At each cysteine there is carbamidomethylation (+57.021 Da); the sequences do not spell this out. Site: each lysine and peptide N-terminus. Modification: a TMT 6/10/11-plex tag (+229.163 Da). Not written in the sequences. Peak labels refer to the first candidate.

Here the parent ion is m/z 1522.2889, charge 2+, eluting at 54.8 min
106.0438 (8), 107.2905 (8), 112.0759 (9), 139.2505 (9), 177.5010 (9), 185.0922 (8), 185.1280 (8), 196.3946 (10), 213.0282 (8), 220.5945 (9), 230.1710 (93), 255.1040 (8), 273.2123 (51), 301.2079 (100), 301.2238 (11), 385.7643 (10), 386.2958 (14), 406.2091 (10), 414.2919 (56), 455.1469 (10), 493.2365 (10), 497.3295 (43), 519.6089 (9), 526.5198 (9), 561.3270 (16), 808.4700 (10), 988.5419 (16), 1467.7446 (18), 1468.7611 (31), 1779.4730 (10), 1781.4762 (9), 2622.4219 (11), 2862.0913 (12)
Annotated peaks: 185.0922 [int PS], 185.1280 [int AL], 230.1710 [intact tag], 273.2123 [a(1)+], 301.2079 [b(1)+], 386.2958 [a(2)+], 406.2091 [y(4)+], 414.2919 [b(2)+], 493.2365 [y(5)+], 497.3295 [b(3)-CH4SO+], 561.3270 [b(3)+], 988.5419 [y(10)+], 1467.7446 [y(15)+]
Peptide: ALM(+15.99)PALEELTFDPSSAHPSLVVSSSGR, strong
Calculated monoisotopic mass: 3042.5535 Da
Matched intensity: 68%
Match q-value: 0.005
Protein match: Tripartite motif-containing protein 72 (Trim72, Q1XH17)
Protein positions: 283-309
Species: Mus musculus
Observed mass: 3042.563 Da
Residues whose order the peaks leave open: P4-D12, P13-H17, P18-V22, S24-R27

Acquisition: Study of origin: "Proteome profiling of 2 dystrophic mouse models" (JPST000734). Taxon: Mus musculus. Conditions of this sample: strain: C57BL/6 background; material: tibialis anterior muscle; health: mixed: healthy and Duchenne muscular dystrophy models; time: 16 weeks of age; multiplexed genotypes: wild type, mdx, mdx52 (3 mice each); fraction: IEF fraction 59. The protein sample was treated with trypsin for digestion. Recorded with HCD fragmentation (instrument: Q Exactive).